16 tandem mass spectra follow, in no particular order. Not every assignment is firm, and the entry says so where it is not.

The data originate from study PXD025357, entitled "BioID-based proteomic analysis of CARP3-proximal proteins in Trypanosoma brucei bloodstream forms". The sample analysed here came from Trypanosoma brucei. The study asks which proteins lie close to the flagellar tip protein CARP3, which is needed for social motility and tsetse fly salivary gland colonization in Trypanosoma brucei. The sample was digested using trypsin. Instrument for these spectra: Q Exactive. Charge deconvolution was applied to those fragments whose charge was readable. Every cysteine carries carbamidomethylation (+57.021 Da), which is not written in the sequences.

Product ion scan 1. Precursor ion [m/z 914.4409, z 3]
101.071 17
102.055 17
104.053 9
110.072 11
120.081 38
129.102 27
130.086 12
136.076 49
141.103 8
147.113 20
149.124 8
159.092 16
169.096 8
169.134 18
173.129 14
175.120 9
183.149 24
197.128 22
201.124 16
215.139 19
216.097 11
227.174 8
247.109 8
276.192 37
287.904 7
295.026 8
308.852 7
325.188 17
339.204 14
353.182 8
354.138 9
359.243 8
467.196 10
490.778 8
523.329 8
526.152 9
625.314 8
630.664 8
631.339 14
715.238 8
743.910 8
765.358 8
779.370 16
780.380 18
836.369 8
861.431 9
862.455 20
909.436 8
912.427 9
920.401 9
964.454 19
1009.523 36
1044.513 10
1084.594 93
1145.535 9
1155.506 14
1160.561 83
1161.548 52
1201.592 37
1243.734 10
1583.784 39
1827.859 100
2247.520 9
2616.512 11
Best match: none found

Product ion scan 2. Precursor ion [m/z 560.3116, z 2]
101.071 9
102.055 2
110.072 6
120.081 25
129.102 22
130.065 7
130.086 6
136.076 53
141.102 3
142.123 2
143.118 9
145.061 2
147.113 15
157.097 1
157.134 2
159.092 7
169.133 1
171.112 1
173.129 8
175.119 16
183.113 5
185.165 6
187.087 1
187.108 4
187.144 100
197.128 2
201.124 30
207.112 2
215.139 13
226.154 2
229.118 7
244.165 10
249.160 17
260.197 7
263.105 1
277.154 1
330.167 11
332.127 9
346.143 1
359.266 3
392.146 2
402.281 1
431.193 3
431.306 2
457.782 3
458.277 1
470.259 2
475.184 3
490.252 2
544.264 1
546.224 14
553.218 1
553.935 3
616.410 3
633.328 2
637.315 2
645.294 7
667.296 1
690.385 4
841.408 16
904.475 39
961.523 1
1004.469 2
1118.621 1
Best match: unassigned

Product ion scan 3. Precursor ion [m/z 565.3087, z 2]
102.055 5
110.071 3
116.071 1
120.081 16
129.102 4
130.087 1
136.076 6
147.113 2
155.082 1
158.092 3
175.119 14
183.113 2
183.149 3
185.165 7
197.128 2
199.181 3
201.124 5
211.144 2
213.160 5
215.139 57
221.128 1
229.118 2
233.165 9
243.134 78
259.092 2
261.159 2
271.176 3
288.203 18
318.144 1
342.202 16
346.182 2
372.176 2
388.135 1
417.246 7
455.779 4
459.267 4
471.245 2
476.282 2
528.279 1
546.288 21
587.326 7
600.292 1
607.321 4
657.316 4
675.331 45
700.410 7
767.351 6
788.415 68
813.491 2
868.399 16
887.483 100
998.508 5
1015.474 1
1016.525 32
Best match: EVLEEIIER
Posterior probability: 45%
Other contenders: EVLEEIEIR - 5%; other - 50%
The peaks leave doubt about the order of one residue pair.
Ion assignments (best match):
102.055 5 a1
110.071 3 unassigned
116.071 1 unassigned
120.081 16 unassigned
129.102 4 unassigned
130.087 1 unassigned
136.076 6 unassigned
147.113 2 unassigned
155.082 1 unassigned
158.092 3 y1-NH3
175.119 14 y1
183.113 2 unassigned
183.149 3 unassigned
185.165 7 unassigned
197.128 2 unassigned
199.181 3 unassigned
201.124 5 a2
211.144 2 unassigned
213.160 5 unassigned
215.139 57 unassigned
221.128 1 unassigned
229.118 2 b2
233.165 9 unassigned
243.134 78 unassigned
259.092 2 unassigned
261.159 2 unassigned
271.176 3 unassigned
288.203 18 unassigned
318.144 1 unassigned
342.202 16 b3
346.182 2 unassigned
372.176 2 unassigned
388.135 1 unassigned
417.246 7 y3
455.779 4 unassigned
459.267 4 unassigned
471.245 2 b4
476.282 2 unassigned
528.279 1 unassigned
546.288 21 unassigned
587.326 7 unassigned
600.292 1 b5
607.321 4 unassigned
657.316 4 unassigned
675.331 45 unassigned
700.410 7 unassigned
767.351 6 unassigned
788.415 68 y6
813.491 2 unassigned
868.399 16 unassigned
887.483 100 unassigned
998.508 5 unassigned
1015.474 1 unassigned
1016.525 32 unassigned

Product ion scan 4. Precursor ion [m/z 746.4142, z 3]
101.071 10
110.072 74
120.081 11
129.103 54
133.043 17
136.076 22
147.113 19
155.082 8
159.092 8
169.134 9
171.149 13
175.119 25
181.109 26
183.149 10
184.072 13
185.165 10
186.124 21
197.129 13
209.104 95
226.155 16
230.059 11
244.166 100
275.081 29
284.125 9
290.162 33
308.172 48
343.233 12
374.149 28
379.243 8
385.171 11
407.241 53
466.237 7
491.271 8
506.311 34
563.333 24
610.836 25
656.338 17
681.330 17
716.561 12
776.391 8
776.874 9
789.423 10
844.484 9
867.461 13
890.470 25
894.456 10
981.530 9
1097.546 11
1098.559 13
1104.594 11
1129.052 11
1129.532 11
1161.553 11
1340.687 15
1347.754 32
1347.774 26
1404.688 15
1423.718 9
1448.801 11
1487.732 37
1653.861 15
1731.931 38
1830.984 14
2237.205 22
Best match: none found

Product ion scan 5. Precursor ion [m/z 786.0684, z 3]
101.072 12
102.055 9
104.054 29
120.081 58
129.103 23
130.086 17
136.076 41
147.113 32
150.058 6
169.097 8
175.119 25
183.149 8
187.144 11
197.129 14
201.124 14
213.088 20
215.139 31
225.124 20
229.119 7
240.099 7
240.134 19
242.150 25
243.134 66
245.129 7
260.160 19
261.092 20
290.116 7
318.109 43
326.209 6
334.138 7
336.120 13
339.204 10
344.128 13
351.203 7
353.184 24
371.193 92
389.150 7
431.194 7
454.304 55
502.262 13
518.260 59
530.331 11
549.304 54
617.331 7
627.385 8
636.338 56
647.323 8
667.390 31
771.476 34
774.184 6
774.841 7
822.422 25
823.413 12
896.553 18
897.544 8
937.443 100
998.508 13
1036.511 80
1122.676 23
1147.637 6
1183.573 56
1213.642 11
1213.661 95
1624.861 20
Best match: ETMEQITSAFADTLHNLPPLK
Posterior probability: 60%
Other contenders: other - 40%
Ion assignments:
101.072 12 Imm-Q
102.055 9 a1
104.054 29 Imm-M
120.081 58 Imm-F
129.103 23 y1-H2O
130.086 17 y1-NH3
136.076 41 unassigned
147.113 32 y1
150.058 6 unassigned
169.097 8 unassigned
175.119 25 unassigned
183.149 8 unassigned
187.144 11 unassigned
197.129 14 unassigned
201.124 14 unassigned
213.088 20 b2-H2O
215.139 31 unassigned
225.124 20 unassigned
229.119 7 unassigned
240.099 7 unassigned
240.134 19 unassigned
242.150 25 unassigned
243.134 66 unassigned
245.129 7 unassigned
260.160 19 unassigned
261.092 20 unassigned
290.116 7 unassigned
318.109 43 unassigned
326.209 6 unassigned
334.138 7 a3
336.120 13 unassigned
339.204 10 unassigned
344.128 13 b3-H2O
351.203 7 unassigned
353.184 24 unassigned
371.193 92 unassigned
389.150 7 unassigned
431.194 7 unassigned
454.304 55 y4
502.262 13 unassigned
518.260 59 unassigned
530.331 11 unassigned
549.304 54 unassigned
617.331 7 unassigned
627.385 8 unassigned
636.338 56 unassigned
647.323 8 unassigned
667.390 31 unassigned
771.476 34 unassigned
774.184 6 unassigned
774.841 7 unassigned
822.422 25 unassigned
823.413 12 unassigned
896.553 18 unassigned
897.544 8 unassigned
937.443 100 unassigned
998.508 13 unassigned
1036.511 80 unassigned
1122.676 23 unassigned
1147.637 6 y10
1183.573 56 unassigned
1213.642 11 unassigned
1213.661 95 unassigned
1624.861 20 y15

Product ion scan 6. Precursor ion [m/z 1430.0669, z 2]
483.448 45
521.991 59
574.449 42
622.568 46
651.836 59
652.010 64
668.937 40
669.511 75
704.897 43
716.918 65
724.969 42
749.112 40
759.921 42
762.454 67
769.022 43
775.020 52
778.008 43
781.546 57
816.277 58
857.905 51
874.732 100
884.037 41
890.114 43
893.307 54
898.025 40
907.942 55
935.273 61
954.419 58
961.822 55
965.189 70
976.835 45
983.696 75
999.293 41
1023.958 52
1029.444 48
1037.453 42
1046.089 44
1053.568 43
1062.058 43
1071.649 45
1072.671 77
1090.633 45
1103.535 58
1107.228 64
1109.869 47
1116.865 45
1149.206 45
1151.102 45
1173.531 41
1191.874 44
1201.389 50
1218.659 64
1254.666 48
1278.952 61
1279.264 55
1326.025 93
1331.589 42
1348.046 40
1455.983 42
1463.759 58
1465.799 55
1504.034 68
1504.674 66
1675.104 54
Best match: no confident match

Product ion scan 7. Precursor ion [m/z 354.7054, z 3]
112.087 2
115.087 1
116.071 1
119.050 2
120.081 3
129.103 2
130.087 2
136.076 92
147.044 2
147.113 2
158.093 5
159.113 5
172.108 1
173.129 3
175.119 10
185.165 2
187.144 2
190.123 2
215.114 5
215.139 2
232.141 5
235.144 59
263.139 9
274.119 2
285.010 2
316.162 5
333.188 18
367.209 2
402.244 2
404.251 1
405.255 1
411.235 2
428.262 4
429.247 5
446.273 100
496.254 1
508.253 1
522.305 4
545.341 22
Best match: unassigned

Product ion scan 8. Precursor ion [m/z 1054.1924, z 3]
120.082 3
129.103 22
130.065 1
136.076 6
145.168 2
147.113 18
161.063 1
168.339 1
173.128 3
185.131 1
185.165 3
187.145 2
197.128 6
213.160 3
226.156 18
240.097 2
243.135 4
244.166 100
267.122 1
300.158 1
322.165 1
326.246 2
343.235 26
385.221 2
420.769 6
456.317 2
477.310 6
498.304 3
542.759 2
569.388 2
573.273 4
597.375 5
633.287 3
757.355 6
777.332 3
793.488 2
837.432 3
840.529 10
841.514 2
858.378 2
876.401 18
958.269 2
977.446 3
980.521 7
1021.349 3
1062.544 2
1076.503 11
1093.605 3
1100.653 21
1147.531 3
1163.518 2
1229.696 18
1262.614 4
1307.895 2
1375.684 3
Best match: unknown

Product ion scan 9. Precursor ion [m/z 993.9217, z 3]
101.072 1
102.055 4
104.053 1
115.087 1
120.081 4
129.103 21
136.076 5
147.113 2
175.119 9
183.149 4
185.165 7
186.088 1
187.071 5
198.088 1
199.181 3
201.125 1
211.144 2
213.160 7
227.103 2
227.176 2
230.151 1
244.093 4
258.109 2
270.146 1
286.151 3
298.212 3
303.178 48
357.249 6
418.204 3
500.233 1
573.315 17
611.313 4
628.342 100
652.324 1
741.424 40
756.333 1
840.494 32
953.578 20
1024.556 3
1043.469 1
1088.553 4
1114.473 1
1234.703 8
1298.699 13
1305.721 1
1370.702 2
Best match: not identified

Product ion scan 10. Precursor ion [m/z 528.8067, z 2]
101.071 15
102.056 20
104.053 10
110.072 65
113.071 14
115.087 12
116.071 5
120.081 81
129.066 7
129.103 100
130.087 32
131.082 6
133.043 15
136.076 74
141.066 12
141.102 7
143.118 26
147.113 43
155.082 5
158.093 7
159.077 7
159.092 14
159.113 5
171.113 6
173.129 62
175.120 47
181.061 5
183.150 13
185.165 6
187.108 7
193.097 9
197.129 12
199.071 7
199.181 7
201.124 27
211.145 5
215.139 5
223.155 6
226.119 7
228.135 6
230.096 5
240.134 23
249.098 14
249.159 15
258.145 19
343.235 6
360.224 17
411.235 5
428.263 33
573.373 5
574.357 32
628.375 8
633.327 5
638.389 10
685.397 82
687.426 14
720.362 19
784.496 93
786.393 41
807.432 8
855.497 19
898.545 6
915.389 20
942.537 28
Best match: ASNPLTINVK
Posterior probability: 90%
Other contenders: none found
Elemental formula: C46H81N13O15 | From protein: Uncharacterized protein (Tb06.5F5.940, Q583L9) | Protein positions: 3563-3572 | Protein's organism: Trypanosoma brucei | Order not shown by the fragments: A1-S2, P4-L5, T6-I7, N8-V9
Ion assignments:
101.071 15 unassigned
102.056 20 unassigned
104.053 10 unassigned
110.072 65 unassigned
113.071 14 unassigned
115.087 12 unassigned
116.071 5 unassigned
120.081 81 unassigned
129.066 7 unassigned
129.103 100 y1-H2O
130.087 32 y1-NH3
131.082 6 a2
133.043 15 unassigned
136.076 74 unassigned
141.066 12 b2-H2O
141.102 7 unassigned
143.118 26 unassigned
147.113 43 y1
155.082 5 unassigned
158.093 7 unassigned
159.077 7 b2
159.092 14 unassigned
159.113 5 unassigned
171.113 6 unassigned
173.129 62 unassigned
175.120 47 unassigned
181.061 5 unassigned
183.150 13 unassigned
185.165 6 unassigned
187.108 7 unassigned
193.097 9 unassigned
197.129 12 unassigned
199.071 7 unassigned
199.181 7 unassigned
201.124 27 unassigned
211.145 5 unassigned
215.139 5 unassigned
223.155 6 unassigned
226.119 7 unassigned
228.135 6 unassigned
230.096 5 unassigned
240.134 23 unassigned
249.098 14 unassigned
249.159 15 unassigned
258.145 19 unassigned
343.235 6 unassigned
360.224 17 y3
411.235 5 unassigned
428.263 33 unassigned
573.373 5 unassigned
574.357 32 y5
628.375 8 unassigned
633.327 5 unassigned
638.389 10 unassigned
685.397 82 unassigned
687.426 14 unassigned
720.362 19 unassigned
784.496 93 y7
786.393 41 unassigned
807.432 8 unassigned
855.497 19 unassigned
898.545 6 y8
915.389 20 unassigned
942.537 28 unassigned

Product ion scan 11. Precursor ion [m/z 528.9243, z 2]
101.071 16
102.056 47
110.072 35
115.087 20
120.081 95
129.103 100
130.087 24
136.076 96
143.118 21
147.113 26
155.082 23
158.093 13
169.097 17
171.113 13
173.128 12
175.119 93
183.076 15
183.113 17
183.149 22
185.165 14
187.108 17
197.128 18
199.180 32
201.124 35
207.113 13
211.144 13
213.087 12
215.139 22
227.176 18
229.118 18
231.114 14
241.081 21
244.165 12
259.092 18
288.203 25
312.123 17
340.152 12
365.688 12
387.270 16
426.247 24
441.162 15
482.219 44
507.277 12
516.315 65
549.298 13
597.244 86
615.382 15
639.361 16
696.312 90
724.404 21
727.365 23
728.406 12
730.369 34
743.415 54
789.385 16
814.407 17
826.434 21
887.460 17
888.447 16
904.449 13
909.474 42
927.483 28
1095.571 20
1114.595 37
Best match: not identified

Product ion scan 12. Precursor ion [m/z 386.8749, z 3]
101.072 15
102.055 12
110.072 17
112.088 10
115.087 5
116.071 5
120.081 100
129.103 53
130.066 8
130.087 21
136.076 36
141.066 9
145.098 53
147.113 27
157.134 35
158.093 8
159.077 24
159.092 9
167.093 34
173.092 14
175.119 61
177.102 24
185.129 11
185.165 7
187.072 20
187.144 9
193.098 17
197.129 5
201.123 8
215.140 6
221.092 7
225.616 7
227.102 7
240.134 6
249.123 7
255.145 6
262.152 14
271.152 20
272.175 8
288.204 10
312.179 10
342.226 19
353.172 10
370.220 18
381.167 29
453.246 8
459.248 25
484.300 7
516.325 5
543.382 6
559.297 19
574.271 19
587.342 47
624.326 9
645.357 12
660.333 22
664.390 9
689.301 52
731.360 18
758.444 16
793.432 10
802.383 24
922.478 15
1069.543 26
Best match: unassigned

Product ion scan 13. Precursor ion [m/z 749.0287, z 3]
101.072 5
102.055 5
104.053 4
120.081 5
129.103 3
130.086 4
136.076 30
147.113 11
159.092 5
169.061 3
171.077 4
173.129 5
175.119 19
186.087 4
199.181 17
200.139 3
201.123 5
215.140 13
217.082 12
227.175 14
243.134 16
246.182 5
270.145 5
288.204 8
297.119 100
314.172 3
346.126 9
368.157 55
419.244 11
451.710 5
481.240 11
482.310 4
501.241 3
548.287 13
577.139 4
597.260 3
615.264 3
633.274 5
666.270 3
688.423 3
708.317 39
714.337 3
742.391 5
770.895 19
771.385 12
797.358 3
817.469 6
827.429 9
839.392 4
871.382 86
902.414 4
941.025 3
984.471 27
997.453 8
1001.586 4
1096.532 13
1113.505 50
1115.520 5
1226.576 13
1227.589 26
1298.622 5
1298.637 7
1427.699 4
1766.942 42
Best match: unidentified

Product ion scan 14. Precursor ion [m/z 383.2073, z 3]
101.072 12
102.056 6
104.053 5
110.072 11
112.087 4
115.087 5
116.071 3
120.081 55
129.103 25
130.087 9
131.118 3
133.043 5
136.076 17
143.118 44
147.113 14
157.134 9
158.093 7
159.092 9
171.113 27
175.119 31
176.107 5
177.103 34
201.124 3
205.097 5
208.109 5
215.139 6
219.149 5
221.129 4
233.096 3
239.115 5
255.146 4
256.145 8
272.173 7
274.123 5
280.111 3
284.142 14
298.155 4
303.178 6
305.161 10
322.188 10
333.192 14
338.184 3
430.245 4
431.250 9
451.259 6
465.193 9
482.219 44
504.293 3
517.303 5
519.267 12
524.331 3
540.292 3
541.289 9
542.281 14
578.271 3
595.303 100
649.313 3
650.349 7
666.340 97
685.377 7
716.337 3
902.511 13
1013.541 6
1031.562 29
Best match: unidentified

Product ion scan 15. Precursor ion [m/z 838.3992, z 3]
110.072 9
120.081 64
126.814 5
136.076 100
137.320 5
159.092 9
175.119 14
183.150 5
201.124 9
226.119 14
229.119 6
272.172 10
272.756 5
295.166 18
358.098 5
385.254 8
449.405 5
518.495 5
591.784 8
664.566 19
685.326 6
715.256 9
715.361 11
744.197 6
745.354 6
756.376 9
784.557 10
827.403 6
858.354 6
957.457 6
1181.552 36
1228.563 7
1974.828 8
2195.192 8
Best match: unassigned

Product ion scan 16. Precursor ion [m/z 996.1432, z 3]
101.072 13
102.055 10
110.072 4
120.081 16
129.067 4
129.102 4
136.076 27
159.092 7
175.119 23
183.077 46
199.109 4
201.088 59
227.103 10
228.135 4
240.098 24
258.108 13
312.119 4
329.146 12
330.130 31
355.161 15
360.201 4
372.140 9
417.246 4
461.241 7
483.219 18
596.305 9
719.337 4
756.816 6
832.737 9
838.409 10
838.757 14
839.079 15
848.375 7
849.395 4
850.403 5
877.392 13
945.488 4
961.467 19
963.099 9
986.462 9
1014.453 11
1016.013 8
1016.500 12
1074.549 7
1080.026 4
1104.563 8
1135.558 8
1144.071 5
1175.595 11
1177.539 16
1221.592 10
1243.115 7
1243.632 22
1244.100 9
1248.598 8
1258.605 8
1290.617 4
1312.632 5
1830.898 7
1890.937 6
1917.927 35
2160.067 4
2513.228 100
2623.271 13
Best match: VQQLCSDLTNDGSSLFFLIEEETGQR
Posterior probability: 90%
Other contenders: none found
Elemental formula: C127H200N34O47S | From protein: Intraflagellar transport protein A1 (Tb03.27F10.120, Q57WZ2) | Protein positions: 136-161 | Protein's organism: Trypanosoma brucei | Order not shown by the fragments: V1-Q2, Q3-F16, G24-Q25
Ion assignments:
101.072 13 Imm-Q
102.055 10 Imm-E
110.072 4 unassigned
120.081 16 Imm-F
129.067 4 unassigned
129.102 4 unassigned
136.076 27 unassigned
159.092 7 unassigned
175.119 23 y1
183.077 46 unassigned
199.109 4 unassigned
201.088 59 unassigned
227.103 10 unassigned
228.135 4 b2
240.098 24 unassigned
258.108 13 unassigned
312.119 4 unassigned
329.146 12 unassigned
330.130 31 unassigned
355.161 15 unassigned
360.201 4 y3
372.140 9 unassigned
417.246 4 unassigned
461.241 7 y4
483.219 18 unassigned
596.305 9 unassigned
719.337 4 y6
756.816 6 unassigned
832.737 9 unassigned
838.409 10 unassigned
838.757 14 unassigned
839.079 15 unassigned
848.375 7 y7
849.395 4 unassigned
850.403 5 unassigned
877.392 13 unassigned
945.488 4 unassigned
961.467 19 y8
963.099 9 unassigned
986.462 9 unassigned
1014.453 11 unassigned
1016.013 8 unassigned
1016.500 12 unassigned
1074.549 7 y9
1080.026 4 unassigned
1104.563 8 unassigned
1135.558 8 unassigned
1144.071 5 unassigned
1175.595 11 unassigned
1177.539 16 unassigned
1221.592 10 y10
1243.115 7 unassigned
1243.632 22 unassigned
1244.100 9 unassigned
1248.598 8 unassigned
1258.605 8 unassigned
1290.617 4 unassigned
1312.632 5 unassigned
1830.898 7 unassigned
1890.937 6 unassigned
1917.927 35 unassigned
2160.067 4 unassigned
2513.228 100 unassigned
2623.271 13 unassigned